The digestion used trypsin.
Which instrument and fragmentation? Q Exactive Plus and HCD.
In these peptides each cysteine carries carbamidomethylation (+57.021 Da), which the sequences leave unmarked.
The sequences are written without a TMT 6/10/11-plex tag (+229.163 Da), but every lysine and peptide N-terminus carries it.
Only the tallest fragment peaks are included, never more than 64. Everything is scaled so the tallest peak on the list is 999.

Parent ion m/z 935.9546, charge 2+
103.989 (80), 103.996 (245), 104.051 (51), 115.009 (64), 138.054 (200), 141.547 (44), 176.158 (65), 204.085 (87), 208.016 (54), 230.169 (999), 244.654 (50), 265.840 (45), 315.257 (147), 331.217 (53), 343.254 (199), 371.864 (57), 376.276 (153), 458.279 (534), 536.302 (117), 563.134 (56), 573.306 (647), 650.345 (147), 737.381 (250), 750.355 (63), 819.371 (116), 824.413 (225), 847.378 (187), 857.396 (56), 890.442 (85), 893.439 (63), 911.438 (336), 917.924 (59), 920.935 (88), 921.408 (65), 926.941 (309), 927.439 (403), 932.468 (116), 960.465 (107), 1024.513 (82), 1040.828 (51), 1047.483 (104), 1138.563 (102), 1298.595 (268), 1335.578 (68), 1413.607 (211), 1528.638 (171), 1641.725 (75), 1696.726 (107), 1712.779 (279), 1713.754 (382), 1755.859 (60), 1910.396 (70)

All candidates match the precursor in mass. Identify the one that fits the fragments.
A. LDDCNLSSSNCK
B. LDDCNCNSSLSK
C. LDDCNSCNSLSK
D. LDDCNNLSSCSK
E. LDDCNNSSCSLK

Answer: A
Ion matches (b and y): 18 for A, 10 for B, 10 for C, 10 for D and 10 for E.

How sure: very strong
Matched peaks: intact tag 230.17, b3 573.31, b2 458.28, precursor-NH3++ 927.44, y6 911.44, precursor-H2O++ 926.94, y9 1298.60, y4 737.38, y5 824.41, y10 1413.61, b1 343.25, b5 847.38, y11 1528.64, y1 376.28, y3 650.35, a1 315.26, y2 536.30, a6 932.47, b6 960.47, b7 1047.48, y8 1138.56, y7 1024.51, b10 1335.58, y6-H2O 893.44